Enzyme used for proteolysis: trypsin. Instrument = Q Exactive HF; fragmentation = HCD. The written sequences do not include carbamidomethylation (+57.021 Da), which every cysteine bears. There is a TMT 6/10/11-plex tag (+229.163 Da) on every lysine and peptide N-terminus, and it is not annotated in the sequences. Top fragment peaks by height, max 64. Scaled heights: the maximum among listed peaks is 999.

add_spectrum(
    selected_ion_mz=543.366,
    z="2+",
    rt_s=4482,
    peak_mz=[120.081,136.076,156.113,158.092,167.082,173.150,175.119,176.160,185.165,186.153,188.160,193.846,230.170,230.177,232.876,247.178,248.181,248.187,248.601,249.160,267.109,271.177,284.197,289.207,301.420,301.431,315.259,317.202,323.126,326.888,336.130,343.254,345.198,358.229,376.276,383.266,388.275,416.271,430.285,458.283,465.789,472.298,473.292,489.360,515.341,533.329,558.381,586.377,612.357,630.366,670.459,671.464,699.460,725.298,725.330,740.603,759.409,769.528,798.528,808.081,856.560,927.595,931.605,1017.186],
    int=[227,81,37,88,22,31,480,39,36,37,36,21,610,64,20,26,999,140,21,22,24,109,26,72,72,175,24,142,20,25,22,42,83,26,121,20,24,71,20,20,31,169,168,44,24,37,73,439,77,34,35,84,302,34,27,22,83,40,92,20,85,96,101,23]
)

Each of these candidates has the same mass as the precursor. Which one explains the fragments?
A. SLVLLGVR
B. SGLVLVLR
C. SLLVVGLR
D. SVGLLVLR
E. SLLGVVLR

D
Matches (b and y ions) = 4 for A, 6 for B, 5 for C, 9 for D and 6 for E.

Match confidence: 99%
Peak identities: 230.170 = whole tag | 175.119 = y1 | 586.377 = b4 | 699.460 = b5 | 473.292 = b3 | 317.202 = b1 | 271.177 = y2-NH3 | 798.528 = b6 | 158.092 = y1-NH3 | 671.464 = a5 | 558.381 = a4 | 289.207 = a1 | 416.271 = b2 | 769.528 = y7 | 670.459 = y6 | 284.197 = internal-GLL | 388.275 = a2 | 383.266 = internal-VGLL